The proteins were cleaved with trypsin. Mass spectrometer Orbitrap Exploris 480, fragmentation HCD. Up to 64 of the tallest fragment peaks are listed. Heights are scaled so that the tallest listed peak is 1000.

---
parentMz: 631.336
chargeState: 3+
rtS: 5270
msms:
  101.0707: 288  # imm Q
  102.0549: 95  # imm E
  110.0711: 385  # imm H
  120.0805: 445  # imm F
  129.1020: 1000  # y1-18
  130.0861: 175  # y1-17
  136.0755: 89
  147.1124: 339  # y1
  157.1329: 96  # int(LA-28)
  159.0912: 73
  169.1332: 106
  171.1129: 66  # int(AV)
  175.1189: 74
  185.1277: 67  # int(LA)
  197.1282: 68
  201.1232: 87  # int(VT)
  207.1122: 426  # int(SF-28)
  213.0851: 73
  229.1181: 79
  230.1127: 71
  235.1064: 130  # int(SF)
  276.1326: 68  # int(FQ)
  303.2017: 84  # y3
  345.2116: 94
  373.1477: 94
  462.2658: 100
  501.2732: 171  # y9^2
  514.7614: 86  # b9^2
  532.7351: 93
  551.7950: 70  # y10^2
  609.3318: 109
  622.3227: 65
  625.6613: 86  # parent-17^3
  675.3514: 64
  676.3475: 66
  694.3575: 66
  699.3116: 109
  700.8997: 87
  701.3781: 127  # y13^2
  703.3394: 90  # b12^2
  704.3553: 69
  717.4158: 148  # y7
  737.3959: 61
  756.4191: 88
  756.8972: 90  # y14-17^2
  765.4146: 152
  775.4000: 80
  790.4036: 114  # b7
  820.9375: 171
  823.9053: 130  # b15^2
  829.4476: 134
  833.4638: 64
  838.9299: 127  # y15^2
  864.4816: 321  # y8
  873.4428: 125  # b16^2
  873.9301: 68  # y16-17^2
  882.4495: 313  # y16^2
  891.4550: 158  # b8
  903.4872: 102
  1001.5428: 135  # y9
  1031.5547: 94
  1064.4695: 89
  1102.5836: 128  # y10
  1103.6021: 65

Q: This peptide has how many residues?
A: It contains 17 residues.

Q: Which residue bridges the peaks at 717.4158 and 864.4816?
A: For a gap of 147.0658, the match is phenylalanine (F), with residue mass 147.0684.

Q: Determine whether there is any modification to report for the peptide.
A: No.

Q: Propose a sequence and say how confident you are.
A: KSFQEAVTHFETLAGVK
Confidence: near certain, 99%

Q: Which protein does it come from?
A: Phasin domain-containing protein (RL2211, Q1MH64, Rhizobium johnstonii), residues 78 to 94 (other genes whose proteins hold it: 1).

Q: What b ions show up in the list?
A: b7, b8, b9, b12, b15 and b16.